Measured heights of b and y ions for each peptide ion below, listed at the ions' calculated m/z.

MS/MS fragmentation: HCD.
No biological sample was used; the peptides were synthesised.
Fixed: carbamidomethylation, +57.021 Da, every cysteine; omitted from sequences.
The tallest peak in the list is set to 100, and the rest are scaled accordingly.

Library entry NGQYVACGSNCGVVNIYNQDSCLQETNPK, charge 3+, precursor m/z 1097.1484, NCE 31
147.113 24 y(1)+
244.166 100 y(2)+
300.130 70 b(3)+
358.208 45 y(3)+
459.256 40 y(4)+
463.194 61 b(4)+
562.262 26 b(5)+
588.299 41 y(5)+
633.299 34 b(6)+
716.357 44 y(6)+
717.320 6 y(12)++
793.330 2 b(7)+
798.852 4 y(13)++
829.441 7 y(7)+
912.415 11 y(15)++
937.383 6 b(9)+
989.472 17 y(8)+
1051.426 4 b(10)+
1076.504 48 y(9)+
1191.531 42 y(10)+
1211.457 3 b(11)+
1268.478 10 b(12)+
1319.590 16 y(11)+
1364.592 3 y(24)++
1367.547 20 b(13)+
1433.633 31 y(12)+
1466.615 8 b(14)+
1580.658 28 b(15)+
1596.696 37 y(13)+
1693.742 5 b(16)+
1709.780 6 y(14)+

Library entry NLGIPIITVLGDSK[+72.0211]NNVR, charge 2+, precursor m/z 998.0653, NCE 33
175.119 15 y(1)+
228.134 99 b(2)+
285.156 81 b(3)+
398.240 6 b(4)+
502.273 3 y(4)+
789.421 30 y(6)+
904.448 7 y(7)+
961.470 40 y(8)+
1074.554 36 y(9)+
1173.622 14 y(10)+
1274.670 34 y(11)+
1387.754 19 y(12)+
1500.838 4 y(13)+
1597.891 100 y(14)+

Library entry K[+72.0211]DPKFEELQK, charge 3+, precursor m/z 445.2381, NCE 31
138.089 2 y(2)++
147.113 100 y(1)+
194.631 1 y(3)++
259.153 2 y(4)++
271.153 7 b(4)++
275.171 9 y(2)+
316.150 5 b(2)+
344.687 1 b(5)++
388.255 18 y(3)+
397.208 2 y(6)++
409.208 6 b(6)++
413.203 8 b(3)+
473.729 1 b(7)++
509.782 1 y(8)++
517.298 31 y(4)+
530.271 1 b(8)++
541.298 54 b(4)+
567.295 1 y(9)++
594.301 3 b(9)++
646.341 31 y(5)+
688.366 5 b(5)+
793.409 10 y(6)+
817.409 2 b(6)+
921.504 1 y(7)+
946.452 2 b(7)+
1059.536 1 b(8)+

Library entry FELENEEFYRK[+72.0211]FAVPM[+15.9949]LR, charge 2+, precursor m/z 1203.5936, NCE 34
175.119 18 y(1)+
288.203 5 y(2)+
532.291 100 y(4)+
631.360 14 y(5)+
702.397 10 y(6)+
1205.682 61 y(9)+

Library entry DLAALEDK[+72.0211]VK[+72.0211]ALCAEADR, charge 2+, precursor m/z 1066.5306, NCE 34
175.119 75 y(1)+
229.118 65 b(2)+
300.155 100 b(3)+
361.183 23 y(3)+
371.193 43 b(4)+
484.277 13 b(5)+
490.226 11 y(4)+
561.263 30 y(5)+
1105.531 7 y(9)+

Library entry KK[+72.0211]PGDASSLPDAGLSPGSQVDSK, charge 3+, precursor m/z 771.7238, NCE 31
147.113 40 y(1)+
175.090 3 y(3)++
234.145 74 y(2)+
242.150 20 b(4)++
299.663 4 b(5)++
329.218 31 b(2)+
332.169 3 y(6)++
335.182 11 b(6)++
409.206 79 y(8)++
422.214 4 b(8)++
426.271 6 b(3)+
448.240 11 y(4)+
452.722 12 y(9)++
478.756 7 b(9)++
527.282 4 b(10)++
537.775 11 y(11)++
576.299 6 y(5)+
620.314 12 b(12)++
663.331 12 y(6)+
669.357 2 b(6)+
679.333 21 y(14)++
720.352 27 y(7)+
756.389 10 b(7)+
817.405 100 y(8)+
843.421 28 b(8)+
904.437 52 y(9)+
956.505 69 b(9)+
1017.521 12 y(10)+
1074.543 19 y(11)+
1145.580 11 y(12)+
1168.584 23 b(11)+
1239.622 18 b(12)+
1260.607 8 y(13)+
1357.659 15 y(14)+

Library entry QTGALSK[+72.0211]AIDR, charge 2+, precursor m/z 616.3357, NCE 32
175.119 56 y(1)+
230.114 23 b(2)+
287.135 6 b(3)+
290.146 24 y(2)+
337.695 4 y(5)++
358.172 12 b(4)+
381.211 5 y(6)++
403.230 18 y(3)+
437.753 4 y(7)++
471.256 4 b(5)+
473.272 3 y(8)++
474.267 38 y(4)+
501.783 1 y(9)++
552.306 1 y(10)++
674.383 31 y(5)+
758.404 4 b(7)+
761.415 100 y(6)+
874.499 47 y(7)+
945.536 11 y(8)+
1002.558 66 y(9)+
1057.552 1 b(10)+
1103.605 13 y(10)+